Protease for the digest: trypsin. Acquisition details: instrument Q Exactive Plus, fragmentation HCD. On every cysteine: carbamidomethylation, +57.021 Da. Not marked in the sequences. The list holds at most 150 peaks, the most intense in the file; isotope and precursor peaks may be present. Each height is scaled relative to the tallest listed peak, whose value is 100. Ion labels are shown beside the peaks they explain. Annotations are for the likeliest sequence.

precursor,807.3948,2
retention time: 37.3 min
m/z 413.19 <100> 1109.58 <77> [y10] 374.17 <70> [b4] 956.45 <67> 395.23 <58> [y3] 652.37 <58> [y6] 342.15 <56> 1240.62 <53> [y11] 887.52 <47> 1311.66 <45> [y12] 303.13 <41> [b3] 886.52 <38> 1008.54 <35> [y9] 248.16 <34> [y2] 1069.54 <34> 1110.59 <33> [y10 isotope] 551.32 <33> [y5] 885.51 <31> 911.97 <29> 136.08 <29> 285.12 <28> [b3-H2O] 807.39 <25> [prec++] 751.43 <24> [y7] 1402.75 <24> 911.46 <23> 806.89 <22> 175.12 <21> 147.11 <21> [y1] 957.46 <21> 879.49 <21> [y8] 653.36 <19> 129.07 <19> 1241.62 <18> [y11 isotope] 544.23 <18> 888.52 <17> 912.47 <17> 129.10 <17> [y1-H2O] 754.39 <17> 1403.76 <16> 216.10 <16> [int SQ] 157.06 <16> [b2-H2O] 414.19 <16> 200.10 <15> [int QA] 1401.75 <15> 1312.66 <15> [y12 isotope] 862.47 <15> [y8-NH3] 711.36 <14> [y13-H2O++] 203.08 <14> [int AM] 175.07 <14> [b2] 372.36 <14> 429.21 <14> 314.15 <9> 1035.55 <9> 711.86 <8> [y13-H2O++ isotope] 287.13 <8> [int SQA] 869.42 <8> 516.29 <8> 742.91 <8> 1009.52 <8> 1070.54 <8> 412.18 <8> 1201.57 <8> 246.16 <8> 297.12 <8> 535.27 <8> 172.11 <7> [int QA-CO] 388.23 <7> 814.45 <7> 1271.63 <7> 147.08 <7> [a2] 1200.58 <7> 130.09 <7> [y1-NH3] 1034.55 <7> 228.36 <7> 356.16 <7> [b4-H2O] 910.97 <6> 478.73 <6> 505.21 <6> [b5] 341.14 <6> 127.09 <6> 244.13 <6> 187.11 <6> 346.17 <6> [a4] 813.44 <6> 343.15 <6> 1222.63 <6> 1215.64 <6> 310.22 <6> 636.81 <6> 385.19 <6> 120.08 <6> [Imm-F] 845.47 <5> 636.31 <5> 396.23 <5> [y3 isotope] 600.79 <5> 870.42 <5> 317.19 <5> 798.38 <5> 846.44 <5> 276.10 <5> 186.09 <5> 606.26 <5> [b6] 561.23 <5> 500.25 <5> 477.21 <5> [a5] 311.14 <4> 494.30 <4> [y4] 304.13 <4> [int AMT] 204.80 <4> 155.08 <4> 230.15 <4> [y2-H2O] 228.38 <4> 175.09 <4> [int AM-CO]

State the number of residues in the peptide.
Peptide length = 15 residues.

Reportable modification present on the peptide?
No, none to report.

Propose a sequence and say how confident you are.
SSQAMTEQVTGVFTK
Confidence in the match: firm

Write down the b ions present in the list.
b2, b3, b4, b5 and b6.